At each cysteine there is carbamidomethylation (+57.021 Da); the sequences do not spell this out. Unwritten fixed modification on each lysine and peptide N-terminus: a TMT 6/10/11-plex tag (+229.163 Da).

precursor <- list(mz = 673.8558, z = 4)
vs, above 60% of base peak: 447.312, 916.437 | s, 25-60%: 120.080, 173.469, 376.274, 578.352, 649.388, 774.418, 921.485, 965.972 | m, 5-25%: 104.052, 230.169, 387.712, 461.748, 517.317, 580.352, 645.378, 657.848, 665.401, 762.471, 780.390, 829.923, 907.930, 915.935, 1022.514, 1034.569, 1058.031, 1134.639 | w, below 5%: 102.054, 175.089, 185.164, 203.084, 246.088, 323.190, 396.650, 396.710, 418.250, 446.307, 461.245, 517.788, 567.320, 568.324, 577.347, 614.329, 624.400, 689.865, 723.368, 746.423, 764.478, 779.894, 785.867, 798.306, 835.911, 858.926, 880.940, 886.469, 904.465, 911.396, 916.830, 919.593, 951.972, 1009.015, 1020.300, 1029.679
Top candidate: STVQEFLVNMSASADVLAMAK + a sodium ion in place of a proton (+21.982 Da) (site open) (90%)
Taxon: Chaetomium thermophilum | Neutral mass: 2691.394 Da
Annotated peaks:
376.27	y1
447.31	y2
578.35	y3
649.39	y4
762.47	y5
614.33	y10^2+
657.85	y11^2+
723.37	y12^2+
780.39	y13^2+
829.92	y14^2+
886.47	y15^2+
418.25	b2
517.32	b3
645.38	b4
774.42	b5
921.49	b6
1034.57	b7
904.47	b6-NH3
746.42	a5
175.09	int. AM-CO
203.08	int. AM
246.09	int. NM
102.05	immonium E
104.05	immonium M
120.08	immonium F
230.17	tag ion

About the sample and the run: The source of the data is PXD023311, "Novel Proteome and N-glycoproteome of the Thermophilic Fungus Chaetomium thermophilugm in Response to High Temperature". Biological source: Thermochaetoides thermophila. Conditions of this sample: strain: CGMCC 3.17990; material: mycelium; medium: CCM medium; time: 3 days growth; temperature: 30, 50 and 55 °C mixed in one TMT set; fraction: 3. Proteins were digested with trypsin. Mass spectrometer Q Exactive Plus, fragmentation HCD.